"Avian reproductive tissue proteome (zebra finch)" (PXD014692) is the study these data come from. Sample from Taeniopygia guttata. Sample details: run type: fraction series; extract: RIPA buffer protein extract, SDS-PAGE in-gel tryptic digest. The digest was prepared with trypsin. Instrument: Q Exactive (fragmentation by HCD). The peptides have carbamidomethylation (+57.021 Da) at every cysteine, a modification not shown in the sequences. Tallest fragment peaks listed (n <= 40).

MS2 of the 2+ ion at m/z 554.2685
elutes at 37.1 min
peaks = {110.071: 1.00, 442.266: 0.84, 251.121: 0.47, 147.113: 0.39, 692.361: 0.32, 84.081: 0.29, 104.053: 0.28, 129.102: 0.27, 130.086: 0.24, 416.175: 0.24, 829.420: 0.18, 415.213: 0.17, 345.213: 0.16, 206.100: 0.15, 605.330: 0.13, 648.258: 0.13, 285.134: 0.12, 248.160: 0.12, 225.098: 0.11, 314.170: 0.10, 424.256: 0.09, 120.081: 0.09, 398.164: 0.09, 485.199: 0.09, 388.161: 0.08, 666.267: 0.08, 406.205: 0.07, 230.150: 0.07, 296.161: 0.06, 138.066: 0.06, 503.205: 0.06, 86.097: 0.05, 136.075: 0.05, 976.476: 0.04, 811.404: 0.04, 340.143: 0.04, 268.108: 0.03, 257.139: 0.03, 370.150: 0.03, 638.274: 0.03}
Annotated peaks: 84.081 immonium K-NH3 | 104.053 immonium M | 110.071 immonium H | 120.081 immonium F | 129.102 y1-H2O | 130.086 y1-NH3 | 136.075 immonium Y | 147.113 y1 | 225.098 HS internal | 230.150 y2-H2O | 248.160 y2 | 251.121 a2 | 257.139 FH-CO internal | 285.134 FH internal | 296.161 PPT internal | 345.213 y3 | 370.150 HSY-H2O internal | 388.161 HSY internal | 398.164 b3-H2O | 406.205 y7-H2O 2+ | 415.213 y7 2+ | 416.175 b3 | 424.256 y4-H2O | 442.266 y4 | 485.199 b4-H2O | 503.205 b4 | 605.330 y5 | 638.274 a5 | 648.258 b5-H2O | 666.267 b5 | 692.361 y6 | 811.404 y7-H2O | 829.420 y7
Ranking:
* MFHSYPPTK - 0.99
Formula: C52H74N12O13S
Precursor error: +0.5 ppm
Matched intensity: 93%
Bonds covered: 7 of 8
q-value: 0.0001
Protein: Hemoglobin alpha, subunit D (HBAD, A0A674HCY7)
Taxon: Taeniopygia guttata
Precursor neutral mass: 1106.522 Da
Order not shown by the fragments: M1-F2